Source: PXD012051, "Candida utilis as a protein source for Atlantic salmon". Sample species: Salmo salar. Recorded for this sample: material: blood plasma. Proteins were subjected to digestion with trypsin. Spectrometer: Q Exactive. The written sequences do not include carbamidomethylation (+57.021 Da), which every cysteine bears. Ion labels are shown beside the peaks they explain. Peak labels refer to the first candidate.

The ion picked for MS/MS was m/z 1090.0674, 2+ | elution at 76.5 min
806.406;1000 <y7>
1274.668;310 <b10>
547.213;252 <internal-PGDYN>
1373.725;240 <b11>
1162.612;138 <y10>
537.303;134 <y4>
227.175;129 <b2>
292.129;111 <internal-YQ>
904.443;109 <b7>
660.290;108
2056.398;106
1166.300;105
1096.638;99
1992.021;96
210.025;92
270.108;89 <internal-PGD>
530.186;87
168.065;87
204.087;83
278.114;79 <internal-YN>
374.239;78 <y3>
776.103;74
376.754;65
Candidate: LLYQEEQLKEVPGDYNIK, probability 90%
Modifications: none
Elemental formula: C99H155N23O32
Bond coverage: 7 of 17
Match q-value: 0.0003
Protein match: Alpha-2-macroglobulin (LOC106580937, A0ABM3DLD8)
Observed mass: 2178.120 Da